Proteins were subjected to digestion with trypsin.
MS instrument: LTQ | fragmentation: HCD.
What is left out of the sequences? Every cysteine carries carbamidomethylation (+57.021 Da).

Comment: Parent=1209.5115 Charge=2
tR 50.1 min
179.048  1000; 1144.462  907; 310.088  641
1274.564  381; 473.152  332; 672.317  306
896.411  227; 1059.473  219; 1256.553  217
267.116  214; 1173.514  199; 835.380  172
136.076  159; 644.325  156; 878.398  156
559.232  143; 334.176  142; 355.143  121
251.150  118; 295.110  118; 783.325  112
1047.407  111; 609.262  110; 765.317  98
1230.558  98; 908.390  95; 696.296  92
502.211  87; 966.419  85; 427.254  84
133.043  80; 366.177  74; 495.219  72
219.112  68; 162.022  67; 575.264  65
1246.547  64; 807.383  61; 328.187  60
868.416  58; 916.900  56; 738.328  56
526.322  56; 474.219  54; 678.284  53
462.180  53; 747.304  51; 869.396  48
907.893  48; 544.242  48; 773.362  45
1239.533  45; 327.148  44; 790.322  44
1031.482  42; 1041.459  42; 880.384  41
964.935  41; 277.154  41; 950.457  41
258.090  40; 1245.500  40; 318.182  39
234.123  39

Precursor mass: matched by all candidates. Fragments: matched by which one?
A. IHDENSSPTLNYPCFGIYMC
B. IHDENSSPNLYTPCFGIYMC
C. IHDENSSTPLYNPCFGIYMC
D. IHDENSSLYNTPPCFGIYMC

Best fit: D
Matching b and y ions: 13 for A, 13 for B, 12 for C and 18 for D.

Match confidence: high
Ions assigned: {"immonium C(cam)": 133.043, "immonium Y": 136.076, "y1+": 179.048, "b2+": 251.150, "PC internal": 258.090, "YM-CO internal": 267.116, "LY internal": 277.154, "YM internal": 295.110, "y2+": 310.088, "FGI internal": 318.182, "GIY internal": 334.176, "PPC internal": 355.143, "b3+": 366.177, "PCFG internal": 462.180, "y3+": 473.152, "b4+": 495.219, "PPCF internal": 502.211, "PPCFG internal": 559.232, "PCFGI internal": 575.264, "b5+": 609.262, "PPCFGI internal": 672.317, "b6-H2O+": 678.284, "b6+": 696.296, "PCFGIY internal": 738.328, "b7-H2O+": 765.317, "b7+": 783.325, "y6+": 790.322, "a8+": 868.416, "b8-H2O+": 878.398, "b8+": 896.411, "b16-H2O++": 907.893, "b16-NH3++": 908.390, "b16++": 916.900, "b17-NH3++": 964.935, "a9+": 1031.482, "b9-H2O+": 1041.459, "y8+": 1047.407, "b9+": 1059.473, "y9+": 1144.462, "b10+": 1173.514, "y10+": 1245.500, "b11-H2O+": 1256.553, "b11+": 1274.564}